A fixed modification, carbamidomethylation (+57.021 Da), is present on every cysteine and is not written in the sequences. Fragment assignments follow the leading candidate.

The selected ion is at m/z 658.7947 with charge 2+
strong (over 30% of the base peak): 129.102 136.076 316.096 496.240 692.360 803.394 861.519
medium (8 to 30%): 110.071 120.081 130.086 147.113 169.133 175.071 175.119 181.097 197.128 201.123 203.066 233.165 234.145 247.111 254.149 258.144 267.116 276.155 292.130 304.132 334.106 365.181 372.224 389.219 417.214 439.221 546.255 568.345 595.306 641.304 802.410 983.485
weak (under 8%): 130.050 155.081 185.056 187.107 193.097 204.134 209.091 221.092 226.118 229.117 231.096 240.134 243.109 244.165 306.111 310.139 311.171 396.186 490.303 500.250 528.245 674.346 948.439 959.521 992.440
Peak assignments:
692.360  y6
136.076  immonium Y
316.096  b3-H2O
496.240  y4
803.394  y7-NH3
129.102  y1-H2O
147.113  y1
292.130  int YQ
203.066  b2
334.106  b3
175.071  a2
130.086  y1-NH3
169.133  int PV-CO
254.149  int PVG
802.410  y7-H2O
197.128  int PV
276.155  y2
258.144  y2-H2O
983.485  y8
546.255  int PVGYE
595.306  y5
417.214  int PVGY
439.221  y3
674.346  y6-H2O
221.092  int GY
185.056  b2-H2O
193.097  int GY-CO
306.111  a3
226.118  int QP
Best candidate: DSMYQPVGYEK
Match confidence: confident, 99%
Next best: none
Modified residues: none
Molecular formula: C58H85N13O20S
Monoisotopic mass: 1315.5755 Da
Bond coverage: 8 of 10
Protein match: Phosphatidylserine lipase ABHD16A isoform X1 (LOC118262189, A0A9R0EEU7)
Taxon: Spodoptera frugiperda
Neutral mass: 1315.575 Da
Residues whose order the peaks leave open: D1-S2, Y4-Q5

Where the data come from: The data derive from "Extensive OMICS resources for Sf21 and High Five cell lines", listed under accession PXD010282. The study covers Spodoptera frugiperda and Trichoplusia ni. The digesting enzyme was trypsin. Fragment m/z values are singly charged equivalents where a charge could be assigned, and as recorded otherwise.